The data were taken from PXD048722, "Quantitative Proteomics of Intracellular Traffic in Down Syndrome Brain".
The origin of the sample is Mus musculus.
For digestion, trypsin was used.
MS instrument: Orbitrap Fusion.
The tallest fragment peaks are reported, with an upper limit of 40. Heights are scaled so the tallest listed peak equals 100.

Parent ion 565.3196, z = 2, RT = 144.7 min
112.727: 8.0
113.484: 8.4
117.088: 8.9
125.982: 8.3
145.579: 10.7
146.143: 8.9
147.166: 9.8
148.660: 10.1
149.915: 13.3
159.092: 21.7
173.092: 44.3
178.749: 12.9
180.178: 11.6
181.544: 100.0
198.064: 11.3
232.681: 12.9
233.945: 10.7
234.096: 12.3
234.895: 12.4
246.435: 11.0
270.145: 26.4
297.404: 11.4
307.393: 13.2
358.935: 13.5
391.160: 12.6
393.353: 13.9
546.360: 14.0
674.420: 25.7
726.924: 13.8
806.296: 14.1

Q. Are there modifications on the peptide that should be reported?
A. Yes, it is modified: a TMTpro tag on the N-terminus.

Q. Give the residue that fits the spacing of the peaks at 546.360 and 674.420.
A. Spacing 128.060 -> glutamine (Q), residue mass 128.059.

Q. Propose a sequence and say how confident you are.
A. {"(tmtpro)-QLQWPPG": "very likely"}

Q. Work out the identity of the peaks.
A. 159.09 W immonium; 173.09 y2; 270.15 y3; 546.36 b2; 674.42 b3

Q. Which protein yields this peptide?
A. Adenosine 5'-monophosphoramidase HINT2 (Hint2, Q9D0S9), residues 157 to 163.

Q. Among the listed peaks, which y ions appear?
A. y2 and y3.